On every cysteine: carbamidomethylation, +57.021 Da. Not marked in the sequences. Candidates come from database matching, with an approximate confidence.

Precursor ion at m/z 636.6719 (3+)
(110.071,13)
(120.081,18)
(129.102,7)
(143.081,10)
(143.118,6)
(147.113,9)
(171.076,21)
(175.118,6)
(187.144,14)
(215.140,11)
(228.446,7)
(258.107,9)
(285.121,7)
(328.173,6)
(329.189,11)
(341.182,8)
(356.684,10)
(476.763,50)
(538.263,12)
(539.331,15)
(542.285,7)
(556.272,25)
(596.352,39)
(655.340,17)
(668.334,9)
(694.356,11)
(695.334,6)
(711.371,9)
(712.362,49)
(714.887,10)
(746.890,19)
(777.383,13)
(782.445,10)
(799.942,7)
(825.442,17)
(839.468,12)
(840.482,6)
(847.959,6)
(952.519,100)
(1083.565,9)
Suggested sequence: (+26)-SGLGSQVGLMP(ox)GSVGPIGPR
Estimated probability: 0.90
Error: +0.2 ppm; Explained intensity: 70%; Protein: Collagen type V alpha 2 chain (Col5a2, A0ABK0LY08); Residues: 204-223; Taxon: Rattus norvegicus; Stretches of unproven order: S1-G2, L3-G4, S5-Q6, S13-V14, P16-I17, G18-P19
Assignments: 143.081 [a2], 171.076 [b2], 175.118 [y1], 258.107 [int P(ox)GS], 329.189 [y3], 341.182 [b4], 476.763 [y10++], 538.263 [b6-H2O], 539.331 [y5], 542.285 [y11++], 556.272 [b6], 596.352 [y6], 655.340 [b7], 694.356 [b8-H2O], 695.334 [b8-NH3], 712.362 [b8], 782.445 [y8], 825.442 [b9], 839.468 [y9], 952.519 [y10], 1083.565 [y11]

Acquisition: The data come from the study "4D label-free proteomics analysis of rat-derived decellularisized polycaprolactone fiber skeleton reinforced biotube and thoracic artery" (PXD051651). Sampled organism(s): Rattus norvegicus. Experimental condition: material: decellularized polycaprolactone fiber reinforced biotube. The digestion used trypsin. Instrument and fragmentation method: Orbitrap Fusion, HCD.